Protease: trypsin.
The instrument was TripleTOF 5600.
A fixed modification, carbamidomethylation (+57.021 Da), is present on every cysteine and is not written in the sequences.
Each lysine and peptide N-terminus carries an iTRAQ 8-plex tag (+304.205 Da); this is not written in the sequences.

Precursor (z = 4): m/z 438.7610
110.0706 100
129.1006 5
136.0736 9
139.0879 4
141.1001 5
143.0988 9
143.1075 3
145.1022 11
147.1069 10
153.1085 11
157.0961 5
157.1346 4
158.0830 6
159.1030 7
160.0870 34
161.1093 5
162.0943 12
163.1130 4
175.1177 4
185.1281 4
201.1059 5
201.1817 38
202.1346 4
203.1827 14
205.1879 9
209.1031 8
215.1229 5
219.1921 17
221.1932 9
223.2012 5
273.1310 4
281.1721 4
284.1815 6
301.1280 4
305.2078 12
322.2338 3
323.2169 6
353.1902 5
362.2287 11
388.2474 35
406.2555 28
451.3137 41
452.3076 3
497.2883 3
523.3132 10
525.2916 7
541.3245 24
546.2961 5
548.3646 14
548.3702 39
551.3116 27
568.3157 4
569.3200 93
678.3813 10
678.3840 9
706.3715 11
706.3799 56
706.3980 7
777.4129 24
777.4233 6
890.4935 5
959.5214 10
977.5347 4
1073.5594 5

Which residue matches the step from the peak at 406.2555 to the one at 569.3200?
The gap comes to 163.0645. The residue that fits is tyrosine (Y), residue mass 163.0633.

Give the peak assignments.
- y1+, 451.31
- y2+, 548.37
- y4++, 388.25
- b1+, 406.26
- b2+, 569.32
- b3+, 706.38
- b4+, 777.42
- b5+, 890.49
- b6+, 977.53
- b7++, 546.30
- b2-H2O+, 551.31
- b6-H2O+, 959.52
- b7-H2O+, 1073.56
- a2+, 541.32
- a3+, 678.38
- int AL-CO, 157.13
- int AL, 185.13
- int HA, 209.10
- int YH-CO, 273.13
- int YH, 301.13
- imm. H, 110.07
- imm. Y, 136.07

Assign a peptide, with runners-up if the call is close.
TYHALSNLPK (secure, 99%)

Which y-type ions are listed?
y1, y2 and y4.

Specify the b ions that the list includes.
b1, b2, b3, b4, b5, b6 and b7.